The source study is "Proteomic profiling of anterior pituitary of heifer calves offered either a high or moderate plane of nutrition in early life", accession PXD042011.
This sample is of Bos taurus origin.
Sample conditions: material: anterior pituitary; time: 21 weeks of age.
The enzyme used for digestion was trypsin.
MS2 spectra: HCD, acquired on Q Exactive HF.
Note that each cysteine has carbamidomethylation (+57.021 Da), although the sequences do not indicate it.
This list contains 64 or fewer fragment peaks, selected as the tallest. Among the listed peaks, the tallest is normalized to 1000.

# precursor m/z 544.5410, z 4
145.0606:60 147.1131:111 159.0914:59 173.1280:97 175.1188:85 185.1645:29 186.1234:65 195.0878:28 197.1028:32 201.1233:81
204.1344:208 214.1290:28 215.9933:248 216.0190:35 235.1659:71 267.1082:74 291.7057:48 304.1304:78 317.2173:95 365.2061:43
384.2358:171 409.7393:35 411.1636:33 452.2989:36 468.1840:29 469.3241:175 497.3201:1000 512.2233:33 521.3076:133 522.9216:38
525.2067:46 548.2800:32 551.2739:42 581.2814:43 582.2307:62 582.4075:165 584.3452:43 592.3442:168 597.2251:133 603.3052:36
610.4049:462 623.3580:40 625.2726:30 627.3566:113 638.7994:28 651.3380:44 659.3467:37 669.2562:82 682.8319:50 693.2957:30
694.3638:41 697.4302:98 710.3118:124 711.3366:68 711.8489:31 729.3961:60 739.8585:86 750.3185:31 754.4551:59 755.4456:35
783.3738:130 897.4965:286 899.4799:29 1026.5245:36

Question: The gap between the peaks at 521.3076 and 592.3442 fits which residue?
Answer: With a residue mass of 71.0371, alanine (A) matches the gap of 71.0366.

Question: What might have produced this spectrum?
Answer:
1. GRVALLSGGGSGHEPAHAGFIGK [high]

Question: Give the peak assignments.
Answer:
  145.0606 int SG
  147.1131 y1
  173.1280 int LS-CO
  186.1234 y2-H2O
  195.0878 int GH
  197.1028 b2-NH3
  201.1233 int LS
  204.1344 y2
  214.1290 b2
  267.1082 int HE
  317.2173 y3
  365.2061 y7 2+
  384.2358 b4
  411.1636 int SGHE
  469.3241 a5
  497.3201 b5
  521.3076 y5
  581.2814 int PAHAGF
  582.4075 a6
  592.3442 y6
  610.4049 b6
  682.8319 y14 2+
  697.4302 b7
  711.3366 y15 2+
  729.3961 y7
  739.8585 y16 2+
  754.4551 b8
  783.3738 y17 2+
  897.4965 y9
  1026.5245 y10

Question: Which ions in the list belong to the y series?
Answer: y1, y2, y3, y5, y6, y7, y9, y10, y14, y15, y16 and y17.

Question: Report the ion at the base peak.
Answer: What appears at m/z 497.3201 is b5, namely the first 5 residues (GRVAL), charge 1+.

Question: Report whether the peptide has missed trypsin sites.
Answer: No cut occurred after R2, so the count is 1.